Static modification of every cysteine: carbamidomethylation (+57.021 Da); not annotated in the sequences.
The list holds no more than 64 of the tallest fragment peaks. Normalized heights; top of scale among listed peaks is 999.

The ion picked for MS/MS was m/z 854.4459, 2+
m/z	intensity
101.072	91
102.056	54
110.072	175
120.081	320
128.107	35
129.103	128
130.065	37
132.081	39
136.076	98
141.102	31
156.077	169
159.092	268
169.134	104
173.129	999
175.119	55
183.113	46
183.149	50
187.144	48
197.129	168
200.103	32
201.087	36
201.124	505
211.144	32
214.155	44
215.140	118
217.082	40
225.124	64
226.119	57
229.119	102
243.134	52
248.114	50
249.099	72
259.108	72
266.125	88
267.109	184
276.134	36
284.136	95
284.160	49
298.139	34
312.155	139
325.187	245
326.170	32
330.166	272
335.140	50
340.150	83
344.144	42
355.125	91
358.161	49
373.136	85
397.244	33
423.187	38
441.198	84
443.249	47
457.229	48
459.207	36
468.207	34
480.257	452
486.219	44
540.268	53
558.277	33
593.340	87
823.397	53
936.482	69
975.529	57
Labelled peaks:
  156.077 y1
  284.136 y2
  480.257 y4
  593.340 y5
  823.397 y7
  936.482 y8
  201.124 b2
  330.166 b3
  443.249 b4
  558.277 b5
  266.125 y2-H2O
  267.109 y2-NH3
  183.113 b2-H2O
  312.155 b3-H2O
  540.268 b5-H2O
  173.129 a2
  169.134 internal PV-CO
  183.149 internal LP-CO
  187.144 internal TL-CO
  197.129 internal PV
  211.144 internal LP
  215.140 internal TL
  217.082 internal DT
  225.124 internal EL-H2O
  229.119 internal VE
  243.134 internal EL
  325.187 internal PVQ
  326.170 internal DLP
  340.150 internal ELD-H2O
  344.144 internal LDD
  358.161 internal ELD
  441.198 internal DDLP
  457.229 internal VELD
  459.207 internal ELDT
  101.072 immonium Q
  102.056 immonium E
  110.072 immonium H
Sequence: TVELDTLLDDLPVQH (confidence 99%)
Elemental formula: C75H122N18O27; Matched intensity: 72%; Cleavages seen: 10 of 14; Observed mass: 1706.877 Da; Residues the ladder does not order: T1-V2, T6-L7, P12-V13

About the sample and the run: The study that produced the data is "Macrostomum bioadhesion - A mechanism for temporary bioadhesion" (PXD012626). This one is from Macrostomum lignano. Recorded for this sample: strain: DV1. The peptides come from proteins digested with trypsin. MS instrument: Q Exactive | fragmentation: HCD.